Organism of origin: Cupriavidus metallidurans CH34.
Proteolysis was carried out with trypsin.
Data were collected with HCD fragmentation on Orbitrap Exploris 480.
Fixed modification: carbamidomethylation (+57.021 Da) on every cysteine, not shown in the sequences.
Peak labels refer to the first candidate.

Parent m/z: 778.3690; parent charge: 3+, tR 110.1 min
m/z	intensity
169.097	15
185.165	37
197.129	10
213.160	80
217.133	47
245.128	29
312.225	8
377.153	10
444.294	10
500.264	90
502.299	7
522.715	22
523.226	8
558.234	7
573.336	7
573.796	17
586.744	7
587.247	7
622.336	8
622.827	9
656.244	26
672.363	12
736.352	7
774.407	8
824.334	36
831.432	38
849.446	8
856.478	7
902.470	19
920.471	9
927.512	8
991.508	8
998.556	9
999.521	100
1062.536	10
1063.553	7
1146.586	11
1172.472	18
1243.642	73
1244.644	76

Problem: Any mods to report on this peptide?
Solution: Yes. Present: oxidation on M19.

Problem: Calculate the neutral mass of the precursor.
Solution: 2332.085 Da, from (m/z − 1.00728) × 3.

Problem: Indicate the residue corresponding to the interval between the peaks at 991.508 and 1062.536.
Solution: They sit 71.028 apart, and that matches alanine (A) (residue mass 71.037).

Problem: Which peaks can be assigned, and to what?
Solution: 377.153 [b7²⁺], 522.715 [b10²⁺], 558.234 [b11²⁺], 586.744 [b12²⁺], 587.247 [b12²⁺ M+1], 656.244 [b6], 736.352 [y6], 824.334 [b8], 831.432 [y7-H2O], 849.446 [y7], 856.478 [y8-CH4SO], 902.470 [y8-H2O], 920.471 [y8], 927.512 [y9-CH4SO], 991.508 [y9], 998.556 [y10-CH4SO], 1062.536 [y10], 1172.472 [b12]

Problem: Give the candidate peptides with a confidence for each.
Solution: HCTAADPAYGAGVAAAIEM[+15.9949]IEAK [confident, 99%]
Probably mixed in: LVVPFPAGGGTDVIGR, charge 2, m/z 777.94; its peaks: 213.160 [b2], 312.225 [b3], 444.294 [y4], 774.407 [y8], 999.521 [y11], 1146.586 [y12], 1243.642 [y13]